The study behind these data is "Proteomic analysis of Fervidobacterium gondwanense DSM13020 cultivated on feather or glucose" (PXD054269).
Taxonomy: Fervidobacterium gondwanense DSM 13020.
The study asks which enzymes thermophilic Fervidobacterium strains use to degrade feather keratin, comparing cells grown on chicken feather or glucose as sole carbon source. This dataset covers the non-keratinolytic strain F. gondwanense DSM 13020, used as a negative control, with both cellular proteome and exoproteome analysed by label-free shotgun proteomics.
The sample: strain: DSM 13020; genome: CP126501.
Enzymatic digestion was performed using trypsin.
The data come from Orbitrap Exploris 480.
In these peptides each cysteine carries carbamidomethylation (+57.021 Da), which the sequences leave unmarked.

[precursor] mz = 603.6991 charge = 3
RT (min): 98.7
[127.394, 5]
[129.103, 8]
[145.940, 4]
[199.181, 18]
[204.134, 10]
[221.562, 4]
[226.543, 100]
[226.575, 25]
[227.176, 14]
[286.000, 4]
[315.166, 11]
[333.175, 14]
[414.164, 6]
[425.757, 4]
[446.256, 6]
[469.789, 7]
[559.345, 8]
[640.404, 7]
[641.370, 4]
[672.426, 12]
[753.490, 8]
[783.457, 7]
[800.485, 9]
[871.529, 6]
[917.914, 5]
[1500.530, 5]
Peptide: LLVKDAINAAQLLIEGK (99%)
Elemental formula: C82H145N21O24
Monoisotopic mass: 1808.0771 Da
Share of listed intensity explained: 48%
Backbone bonds with an ion: 10 of 16
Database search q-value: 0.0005
Organism: Fervidobacterium gondwanense
Fragment matches: y2 (204.134); y3 (333.175); y4 (446.256); y5 (559.345); y6 (672.426); y7 (800.485); y8 (871.529); b2 (227.176); b6 (640.404); b7 (753.490); b9^2+ (469.789); y1-18 (129.103); y3-18 (315.166); y7-17 (783.457); b8-17^2+ (425.757); a2 (199.181)